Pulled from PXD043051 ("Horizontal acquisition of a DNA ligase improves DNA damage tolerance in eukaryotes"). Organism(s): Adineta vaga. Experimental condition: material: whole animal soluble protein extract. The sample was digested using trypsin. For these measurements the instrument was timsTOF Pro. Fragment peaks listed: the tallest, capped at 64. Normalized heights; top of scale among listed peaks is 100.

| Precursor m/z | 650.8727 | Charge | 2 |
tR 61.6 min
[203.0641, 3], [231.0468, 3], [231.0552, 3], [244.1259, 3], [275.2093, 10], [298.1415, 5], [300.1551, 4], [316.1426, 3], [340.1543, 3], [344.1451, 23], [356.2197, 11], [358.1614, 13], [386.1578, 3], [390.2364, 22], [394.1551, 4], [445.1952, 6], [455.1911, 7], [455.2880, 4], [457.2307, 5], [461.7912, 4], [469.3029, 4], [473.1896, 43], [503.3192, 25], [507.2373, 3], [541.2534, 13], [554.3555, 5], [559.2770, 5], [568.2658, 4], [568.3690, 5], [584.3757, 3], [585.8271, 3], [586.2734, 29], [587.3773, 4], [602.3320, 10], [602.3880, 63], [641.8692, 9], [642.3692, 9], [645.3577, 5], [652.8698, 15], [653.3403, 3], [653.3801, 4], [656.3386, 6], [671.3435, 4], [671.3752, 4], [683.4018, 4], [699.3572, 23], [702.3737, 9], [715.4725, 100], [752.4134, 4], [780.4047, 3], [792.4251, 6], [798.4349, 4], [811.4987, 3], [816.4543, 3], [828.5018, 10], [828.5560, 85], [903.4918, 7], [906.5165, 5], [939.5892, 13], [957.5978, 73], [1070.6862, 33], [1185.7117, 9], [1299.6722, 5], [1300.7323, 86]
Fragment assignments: [(275.2093, "y2 +KK"), (390.2364, "y3 +D"), (503.3192, "y4 +L"), (602.3880, "y5 +V"), (715.4725, "y6 +L"), (828.5560, "y7 +L"), (957.5978, "y8 +E"), (1070.6862, "y9 +L"), (1185.7117, "y10 +D"), (344.1451, "b3 +DDL"), (473.1896, "b4 +E"), (586.2734, "b5 +L"), (699.3572, "b6 +L"), (584.3757, "y5-H2O"), (939.5892, "y8-H2O"), (568.2658, "b5-H2O"), (203.0641, "a2"), (445.1952, "a4"), (641.8692, "p-H2O++"), (1300.7323, "p"), (356.2197, "internal LEL"), (358.1614, "internal DLE"), (455.2880, "internal ELLV"), (469.3029, "internal LELL"), (642.3692, "p-H2O++ isotope")]
Peptide matches:
1. DDLELLVLDKK, 99%
Elemental formula: C58H101N13O20
Precursor mass error: +1.7 ppm
Backbone bonds with an ion: 9 of 10
Observed mass: 1299.731 Da
Order taken from the database: none